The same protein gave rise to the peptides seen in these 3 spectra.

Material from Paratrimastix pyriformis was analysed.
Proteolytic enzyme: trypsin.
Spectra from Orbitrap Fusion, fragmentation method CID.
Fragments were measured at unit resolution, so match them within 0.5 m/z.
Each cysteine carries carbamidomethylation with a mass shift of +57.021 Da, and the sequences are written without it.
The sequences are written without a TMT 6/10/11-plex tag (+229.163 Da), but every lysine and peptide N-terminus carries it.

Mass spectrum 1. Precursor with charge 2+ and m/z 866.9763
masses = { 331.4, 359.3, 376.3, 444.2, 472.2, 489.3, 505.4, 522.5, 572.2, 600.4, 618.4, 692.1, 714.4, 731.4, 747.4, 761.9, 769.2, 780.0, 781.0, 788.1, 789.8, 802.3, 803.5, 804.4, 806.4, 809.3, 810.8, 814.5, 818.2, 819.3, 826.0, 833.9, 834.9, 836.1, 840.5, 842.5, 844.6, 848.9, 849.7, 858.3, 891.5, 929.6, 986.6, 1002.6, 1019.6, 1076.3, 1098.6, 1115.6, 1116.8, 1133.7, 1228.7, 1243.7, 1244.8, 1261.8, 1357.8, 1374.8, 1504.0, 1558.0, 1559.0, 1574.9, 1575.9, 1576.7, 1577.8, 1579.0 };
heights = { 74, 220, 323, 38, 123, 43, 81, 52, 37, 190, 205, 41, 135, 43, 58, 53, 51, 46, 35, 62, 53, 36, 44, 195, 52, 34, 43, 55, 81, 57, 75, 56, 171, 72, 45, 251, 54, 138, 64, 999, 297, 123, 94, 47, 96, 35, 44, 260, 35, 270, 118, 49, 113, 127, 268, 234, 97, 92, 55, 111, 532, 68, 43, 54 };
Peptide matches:
  ELQNQSGELEK - 0.99
Marked peaks: y1 (376.3), y2 (505.4), y3 (618.4), y4 (747.4), y5 (804.4), y6 (891.5), y7 (1019.6), y8 (1133.7), y9 (1261.8), y10 (1374.8), b1 (359.3), b2 (472.2), b3 (600.4), b4 (714.4), b5 (842.5), b6 (929.6), b7 (986.6), b8 (1115.6), b9 (1228.7), b10 (1357.8), y7-NH3 (1002.6), y9-H2O (1243.7), b8-NH3 (1098.6), a1 (331.4), a2 (444.2), a5 (814.5), parent-H2O++ (858.3), b8 isotope (1116.8)

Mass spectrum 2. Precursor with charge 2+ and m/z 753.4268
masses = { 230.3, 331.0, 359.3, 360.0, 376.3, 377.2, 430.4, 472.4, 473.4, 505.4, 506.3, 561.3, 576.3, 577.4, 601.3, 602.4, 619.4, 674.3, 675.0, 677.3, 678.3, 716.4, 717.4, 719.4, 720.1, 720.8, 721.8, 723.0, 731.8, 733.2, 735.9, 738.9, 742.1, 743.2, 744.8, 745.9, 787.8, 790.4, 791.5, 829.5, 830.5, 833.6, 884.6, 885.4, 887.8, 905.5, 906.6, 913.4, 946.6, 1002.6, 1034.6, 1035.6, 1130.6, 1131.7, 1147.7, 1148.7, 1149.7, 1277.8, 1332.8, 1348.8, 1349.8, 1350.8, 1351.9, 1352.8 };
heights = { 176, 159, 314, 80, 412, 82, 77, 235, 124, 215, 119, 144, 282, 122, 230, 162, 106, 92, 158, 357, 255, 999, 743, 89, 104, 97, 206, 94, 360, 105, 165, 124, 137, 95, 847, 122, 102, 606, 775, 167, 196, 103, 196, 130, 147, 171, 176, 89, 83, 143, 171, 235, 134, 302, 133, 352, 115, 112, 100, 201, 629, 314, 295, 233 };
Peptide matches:
  EIEDLTAEK - 0.99
Marked peaks: y1 (376.3), y2 (505.4), y3 (576.3), y4 (677.3), y5 (790.4), y6 (905.5), y7 (1034.6), y8 (1147.7), b1 (359.3), b2 (472.4), b3 (601.3), b4 (716.4), b5 (829.5), b8 or y8-NH3 (1130.6), parent-H2O++ (744.8), y1 isotope (377.2), y3 isotope (577.4)

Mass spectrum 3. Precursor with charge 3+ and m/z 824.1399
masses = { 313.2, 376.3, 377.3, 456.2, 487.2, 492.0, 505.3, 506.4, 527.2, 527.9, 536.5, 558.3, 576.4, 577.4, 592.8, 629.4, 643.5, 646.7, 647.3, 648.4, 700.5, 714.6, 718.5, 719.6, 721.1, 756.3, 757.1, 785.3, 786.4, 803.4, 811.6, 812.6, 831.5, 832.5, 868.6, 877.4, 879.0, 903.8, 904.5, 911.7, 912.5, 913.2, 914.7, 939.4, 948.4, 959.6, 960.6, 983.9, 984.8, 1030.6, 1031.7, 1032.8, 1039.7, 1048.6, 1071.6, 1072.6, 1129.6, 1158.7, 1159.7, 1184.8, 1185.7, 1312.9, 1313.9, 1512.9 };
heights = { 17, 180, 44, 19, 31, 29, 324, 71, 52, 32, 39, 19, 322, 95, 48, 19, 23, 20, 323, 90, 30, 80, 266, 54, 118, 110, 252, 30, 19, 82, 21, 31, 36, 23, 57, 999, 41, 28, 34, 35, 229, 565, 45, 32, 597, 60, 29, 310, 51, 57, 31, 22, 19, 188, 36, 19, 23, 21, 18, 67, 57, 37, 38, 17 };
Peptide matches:
  AQLTAAQSALQQAQLAAAEK - 0.99
Marked peaks: y1 (376.3), y2 (505.3), y3 (576.4), y4 (647.3), y5 (718.5), y6 (831.5), y7 (959.6), y8 (1030.6), y9 (1158.7), y15++ (879.0), y16++ (914.7), b4 (643.5), b5 (714.6), b9 (1071.6), b10 (1184.8), b10++ (592.8), b11 (1312.9), b12++ (721.1), b13++ (756.3), b15++ (877.4), b16++ (912.5), b17++ (948.4), b18++ (983.9), b14-H2O++ (811.6), y1 isotope (377.3), y2 isotope (506.4), y3 isotope (577.4), y4 isotope (648.4), y5 isotope (719.6), y6 isotope (832.5), y7 isotope (960.6), y8 isotope (1031.7), b9 isotope (1072.6), y9 isotope (1159.7), b10 isotope (1185.7), b11 isotope (1313.9)

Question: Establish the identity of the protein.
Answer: Nucleoprotein TPR (PAPYR_10645, A0ABQ8U850).